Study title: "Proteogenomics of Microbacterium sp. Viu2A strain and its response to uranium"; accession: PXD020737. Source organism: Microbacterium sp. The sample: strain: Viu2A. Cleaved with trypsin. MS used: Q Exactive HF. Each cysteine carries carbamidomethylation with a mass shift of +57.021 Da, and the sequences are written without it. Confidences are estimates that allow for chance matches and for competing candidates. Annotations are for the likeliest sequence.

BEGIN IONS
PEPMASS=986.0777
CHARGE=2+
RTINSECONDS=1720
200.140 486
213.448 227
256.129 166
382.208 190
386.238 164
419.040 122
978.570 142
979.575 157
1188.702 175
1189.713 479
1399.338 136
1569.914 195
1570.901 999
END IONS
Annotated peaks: {"200.140": "y2-H2O", "256.129": "b3-H2O", "382.208": "int. PAAAA", "386.238": "y4", "978.570": "y10", "979.575": "y10 isotope", "1188.702": "y12", "1569.914": "y17"}
Possible identities:
1) TTAKPAAAAPIPAQAPKPAAK - toss-up
Observed mass: 1970.141 Da